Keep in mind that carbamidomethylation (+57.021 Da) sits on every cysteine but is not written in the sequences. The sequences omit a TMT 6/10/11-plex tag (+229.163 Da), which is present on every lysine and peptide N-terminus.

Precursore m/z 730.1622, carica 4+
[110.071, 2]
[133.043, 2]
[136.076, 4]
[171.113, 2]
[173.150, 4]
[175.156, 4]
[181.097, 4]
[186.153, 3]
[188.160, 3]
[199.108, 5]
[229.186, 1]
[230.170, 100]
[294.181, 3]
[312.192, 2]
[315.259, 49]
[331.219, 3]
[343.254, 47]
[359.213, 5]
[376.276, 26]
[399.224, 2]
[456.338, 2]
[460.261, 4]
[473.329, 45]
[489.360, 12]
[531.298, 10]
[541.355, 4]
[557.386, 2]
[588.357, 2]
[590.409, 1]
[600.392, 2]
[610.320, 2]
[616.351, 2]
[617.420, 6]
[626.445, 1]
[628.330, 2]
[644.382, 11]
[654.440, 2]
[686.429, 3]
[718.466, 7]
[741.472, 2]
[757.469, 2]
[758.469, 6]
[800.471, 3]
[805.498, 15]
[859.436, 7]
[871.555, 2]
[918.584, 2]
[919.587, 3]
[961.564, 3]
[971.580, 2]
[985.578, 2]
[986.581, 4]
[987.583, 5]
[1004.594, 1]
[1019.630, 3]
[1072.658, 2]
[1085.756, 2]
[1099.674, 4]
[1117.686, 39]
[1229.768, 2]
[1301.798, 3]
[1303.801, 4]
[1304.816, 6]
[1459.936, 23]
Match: ILTENLCEGTEDLDKVKPR (0.90)
Formula: C118[13C]12H220N29[15N]3O40S
Precursor error: -0.1 ppm
Bonds covered: 6 of 18
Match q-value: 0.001
Taxon: Homo sapiens
Precursor neutral mass: 2916.620 Da
Order not fixed by the main ion series: L6-D14, K15-R19
Fragment matches:
m/z 133.04: immonium C(cam)
m/z 230.17: whole tag
m/z 315.26: a1
m/z 343.25: b1
m/z 456.34: b2
m/z 557.39: b3
m/z 686.43: b4
m/z 800.47: b5
m/z 1085.76: y5

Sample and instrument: Species: Homo sapiens. Recorded for this sample: material: esophageal biopsy; multiplexed: Barrett's esophagus, paired adjacent normal and non-Barrett's control biopsies. Digestion: trypsin. The measurements were made on Q Exactive HF-X. Note that fragments of known charge are reported as if singly charged.